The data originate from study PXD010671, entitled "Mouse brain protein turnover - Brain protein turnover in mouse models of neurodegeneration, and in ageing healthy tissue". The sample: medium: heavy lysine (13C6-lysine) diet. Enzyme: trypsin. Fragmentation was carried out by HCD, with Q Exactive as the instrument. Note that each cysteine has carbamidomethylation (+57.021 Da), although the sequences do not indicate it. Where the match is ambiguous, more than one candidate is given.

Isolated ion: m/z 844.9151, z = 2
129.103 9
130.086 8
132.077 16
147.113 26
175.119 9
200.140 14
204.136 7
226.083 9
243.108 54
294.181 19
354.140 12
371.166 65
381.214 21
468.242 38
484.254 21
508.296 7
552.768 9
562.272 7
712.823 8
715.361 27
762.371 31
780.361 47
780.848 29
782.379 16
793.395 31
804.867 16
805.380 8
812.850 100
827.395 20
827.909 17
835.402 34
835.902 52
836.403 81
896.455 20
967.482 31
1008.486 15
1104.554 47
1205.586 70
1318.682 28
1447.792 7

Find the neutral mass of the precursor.
Result 1687.816 Da; calc: (m/z − 1.00728) × 2.

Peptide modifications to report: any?
No modification to report.

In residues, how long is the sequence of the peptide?
15 residues long.

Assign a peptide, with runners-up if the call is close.
NQQITHANNTVSSFK
Estimated confidence: 99%

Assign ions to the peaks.
y1-H2O	129.103
y1-NH3	130.086
y1	147.113
b2-NH3	226.083
b2	243.108
y2	294.181
b3-NH3	354.140
b3	371.166
y3	381.214
y4	468.242
b4	484.254
y10++	552.768
y13-NH3++	715.361
b7	793.395
prec-H2O++	835.902
prec-NH3++	836.403
y8	896.455
y9	967.482
y10	1104.554
y11	1205.586
y12	1318.682

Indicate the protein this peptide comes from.
Heat shock protein 105 kDa (Hsph1, Q61699), residues 54 to 68.